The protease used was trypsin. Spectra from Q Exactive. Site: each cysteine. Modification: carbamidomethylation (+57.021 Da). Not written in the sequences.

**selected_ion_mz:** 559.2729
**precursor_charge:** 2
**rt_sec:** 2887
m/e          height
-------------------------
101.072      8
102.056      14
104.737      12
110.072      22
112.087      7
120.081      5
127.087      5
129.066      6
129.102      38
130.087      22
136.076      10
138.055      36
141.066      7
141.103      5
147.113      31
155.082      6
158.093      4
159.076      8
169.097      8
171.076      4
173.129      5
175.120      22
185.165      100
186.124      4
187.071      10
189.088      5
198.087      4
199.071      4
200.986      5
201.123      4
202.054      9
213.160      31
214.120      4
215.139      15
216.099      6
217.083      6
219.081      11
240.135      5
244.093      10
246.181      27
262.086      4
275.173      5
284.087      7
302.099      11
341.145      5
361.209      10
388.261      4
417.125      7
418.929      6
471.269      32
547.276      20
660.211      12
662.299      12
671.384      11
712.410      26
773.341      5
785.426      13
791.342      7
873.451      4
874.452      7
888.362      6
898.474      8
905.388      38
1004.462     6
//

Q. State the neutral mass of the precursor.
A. The m/z less the proton mass (1.00728), all multiplied by 2, is 1116.531 Da.

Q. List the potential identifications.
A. LVNEN[Deamidated]GEDVK
Match confidence: high

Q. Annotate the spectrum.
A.
mz,ion
102.056,immonium E
129.102,y1-18
130.087,y1-17
147.113,y1
185.165,a2
213.160,b2
246.181,y2
284.087,int EN[Deamidated]G-18
302.099,int EN[Deamidated]G
361.209,y3
417.125,int N[Deamidated]GED
547.276,y5
662.299,y6
773.341,y7-18
791.342,y7
888.362,y8-17
905.388,y8
1004.462,y9

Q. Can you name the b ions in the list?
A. b2.

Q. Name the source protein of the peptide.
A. DNA-directed RNA polymerase subunit beta' (rpoC, Q7WRD8), residues 1080 to 1089.